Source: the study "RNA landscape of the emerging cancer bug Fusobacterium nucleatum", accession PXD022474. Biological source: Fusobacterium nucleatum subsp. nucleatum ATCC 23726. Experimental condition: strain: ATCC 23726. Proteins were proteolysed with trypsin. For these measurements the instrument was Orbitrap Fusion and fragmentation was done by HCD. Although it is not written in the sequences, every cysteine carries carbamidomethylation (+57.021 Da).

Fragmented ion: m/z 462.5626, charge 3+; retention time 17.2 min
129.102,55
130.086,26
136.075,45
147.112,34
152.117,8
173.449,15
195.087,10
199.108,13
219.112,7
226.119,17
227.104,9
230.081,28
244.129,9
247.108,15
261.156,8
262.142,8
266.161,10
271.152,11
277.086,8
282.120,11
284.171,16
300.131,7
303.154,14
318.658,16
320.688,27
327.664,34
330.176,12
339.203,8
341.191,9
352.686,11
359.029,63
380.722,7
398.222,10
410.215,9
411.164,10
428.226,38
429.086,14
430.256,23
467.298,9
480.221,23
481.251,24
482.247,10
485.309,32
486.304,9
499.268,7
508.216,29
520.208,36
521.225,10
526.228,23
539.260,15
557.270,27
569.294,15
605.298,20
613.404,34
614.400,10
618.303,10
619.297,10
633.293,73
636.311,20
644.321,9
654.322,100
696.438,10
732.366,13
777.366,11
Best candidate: M[Oxidation]EKDLVPESGHK (confidence 99%)
Modified residues: oxidation on M1
Elemental formula: C58H96N16O21S
Theoretical neutral mass: 1384.6657 Da
Precursor error: +0.2 ppm
Intensity explained: 50%
Bond coverage: 9 of 11
From protein: UDP-N-acetylglucosamine--N-acetylmuramyl-(pentapeptide) pyrophosphoryl-undecaprenol N-acetylglucosamine transferase (murG, Q8R5N5)
Residues: 44-55
Species: Fusobacterium nucleatum
Measured neutral mass: 1384.666 Da
Stretches of unproven order: M1-E2, K3-D4
Peaks accounted for: 129.102 = y1-18, 130.086 = y1-17, 147.112 = y1, 266.161 = y2-18, 277.086 = b2, 282.120 = SGH internal, 284.171 = y2, 318.658 = y6-18^2+, 327.664 = y6^2+, 341.191 = y3, 410.215 = y4-18, 411.164 = ESGH internal, 428.226 = y4, 482.247 = y9-18^2+, 508.216 = PESGH internal, 520.208 = b4, 539.260 = y5-18, 557.270 = y5, 569.294 = b5-64, 605.298 = a5, 633.293 = b5, 636.311 = y6-18, 654.322 = y6, 732.366 = b6